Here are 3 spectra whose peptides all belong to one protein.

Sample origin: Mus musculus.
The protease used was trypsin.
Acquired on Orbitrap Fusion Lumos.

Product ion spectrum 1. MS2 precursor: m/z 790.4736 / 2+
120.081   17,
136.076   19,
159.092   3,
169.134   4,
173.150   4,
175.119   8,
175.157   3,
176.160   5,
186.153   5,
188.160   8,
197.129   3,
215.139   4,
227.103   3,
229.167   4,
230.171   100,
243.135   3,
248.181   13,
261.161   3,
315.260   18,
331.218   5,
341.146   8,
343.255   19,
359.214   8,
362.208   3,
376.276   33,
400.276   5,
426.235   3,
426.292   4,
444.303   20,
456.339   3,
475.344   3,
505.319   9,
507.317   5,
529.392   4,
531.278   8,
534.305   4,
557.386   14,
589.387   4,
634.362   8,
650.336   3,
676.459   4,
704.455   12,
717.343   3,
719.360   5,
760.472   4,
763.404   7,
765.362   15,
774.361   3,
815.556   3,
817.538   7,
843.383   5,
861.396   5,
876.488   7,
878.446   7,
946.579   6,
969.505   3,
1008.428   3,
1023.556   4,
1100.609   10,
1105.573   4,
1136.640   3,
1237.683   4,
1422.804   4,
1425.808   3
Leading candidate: [TMT6plex]-ITLFLEEEK[TMT6plex] (confidence 99%)
Assignments:
120.081 imm. F
230.171 whole tag
315.260 a1
343.255 b1
362.208 internal-TLF
376.276 y1
426.292 b2-18
444.303 b2
505.319 y2
529.392 a3
557.386 b3
634.362 y3
676.459 a4
704.455 b4
763.404 y4
817.538 b5
876.488 y5
946.579 b6
1023.556 y6
1136.640 y7
1237.683 y8
Probable co-eluting peptide: [TMT6plex]-EYQDLLNVK[TMT6plex] (2+), giving y2 475.344, y3 589.387, b3 650.336, b4 765.362, y5 815.556, b5 878.446, b7 1105.573

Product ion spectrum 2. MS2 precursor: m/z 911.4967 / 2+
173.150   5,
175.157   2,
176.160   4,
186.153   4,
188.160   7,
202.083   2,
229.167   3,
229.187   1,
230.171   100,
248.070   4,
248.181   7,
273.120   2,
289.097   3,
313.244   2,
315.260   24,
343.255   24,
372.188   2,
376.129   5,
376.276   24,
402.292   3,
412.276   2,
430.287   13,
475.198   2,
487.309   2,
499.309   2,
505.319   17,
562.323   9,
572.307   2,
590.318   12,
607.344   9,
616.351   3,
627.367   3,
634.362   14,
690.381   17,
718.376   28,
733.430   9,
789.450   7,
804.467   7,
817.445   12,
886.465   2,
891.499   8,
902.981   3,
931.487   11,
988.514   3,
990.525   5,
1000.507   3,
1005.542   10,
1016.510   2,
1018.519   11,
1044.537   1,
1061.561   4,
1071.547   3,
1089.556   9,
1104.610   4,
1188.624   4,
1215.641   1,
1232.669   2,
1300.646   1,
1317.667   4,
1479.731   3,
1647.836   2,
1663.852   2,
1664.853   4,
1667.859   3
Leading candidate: [TMT6plex]-ISC[Carbamidomethyl]QVNSAVEEK[TMT6plex] (confidence 99%)
Assignments:
202.083 internal-NS
230.171 whole tag
248.070 internal-SC[Carbamidomethyl]
273.120 internal-NSA
289.097 internal-C[Carbamidomethyl]Q
315.260 a1
343.255 b1
372.188 internal-VNSA
376.129 internal-SC[Carbamidomethyl]Q
376.276 y1
402.292 a2
412.276 b2-18
430.287 b2
475.198 internal-SC[Carbamidomethyl]QV
487.309 y2-18
505.319 y2
562.323 a3
572.307 b3-18
590.318 b3
616.351 y3-18
634.362 y3
690.381 a4
718.376 b4
733.430 y4
789.450 a5
804.467 y5
817.445 b5
891.499 y6
902.981 precursor-17^2
931.487 b6
988.514 y7-17
990.525 a7
1000.507 b7-18
1005.542 y7
1018.519 b7
1061.561 a8
1071.547 b8-18
1089.556 b8
1104.610 y8
1188.624 b9
1215.641 y9-17
1232.669 y9
1300.646 b10-17
1317.667 b10
1479.731 y11

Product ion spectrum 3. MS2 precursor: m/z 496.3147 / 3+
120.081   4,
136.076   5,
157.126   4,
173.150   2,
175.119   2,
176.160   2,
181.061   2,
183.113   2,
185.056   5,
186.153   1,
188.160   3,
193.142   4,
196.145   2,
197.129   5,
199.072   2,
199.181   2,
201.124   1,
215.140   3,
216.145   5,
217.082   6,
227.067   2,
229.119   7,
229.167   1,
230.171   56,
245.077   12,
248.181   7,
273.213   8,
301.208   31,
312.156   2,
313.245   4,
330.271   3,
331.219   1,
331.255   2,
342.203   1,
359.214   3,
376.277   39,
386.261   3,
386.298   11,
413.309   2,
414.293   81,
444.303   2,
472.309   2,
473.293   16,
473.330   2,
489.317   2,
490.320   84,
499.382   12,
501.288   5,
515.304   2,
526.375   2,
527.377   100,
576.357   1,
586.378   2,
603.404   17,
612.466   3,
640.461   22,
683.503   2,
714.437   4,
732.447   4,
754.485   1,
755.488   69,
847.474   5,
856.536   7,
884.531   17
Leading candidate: [TMT6plex]-ALLIDELNK[TMT6plex] (confidence 99%)
Assignments:
201.124 internal-ID-28
217.082 internal-DE-28
227.067 internal-DE-18
229.119 internal-ID
230.171 whole tag
245.077 internal-DE
273.213 a1
301.208 b1
342.203 internal-LID
376.277 y1
386.298 a2
414.293 b2
472.309 y2-18
473.293 y2-17
490.320 y2
499.382 a3
527.377 b3
586.378 y3-17
603.404 y3
612.466 a4
640.461 b4
714.437 y4-18
732.447 y4
755.488 b5
847.474 y5
856.536 a6
884.531 b6

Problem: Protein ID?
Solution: Anillin (Anln, Q8K298).

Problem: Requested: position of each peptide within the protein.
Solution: ITLFLEEEK (517-525), ALLIDELNK (766-774), ISCQVNSAVEEK (973-984).

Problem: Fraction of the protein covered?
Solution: Out of 1121 residues, 30; that is 3%.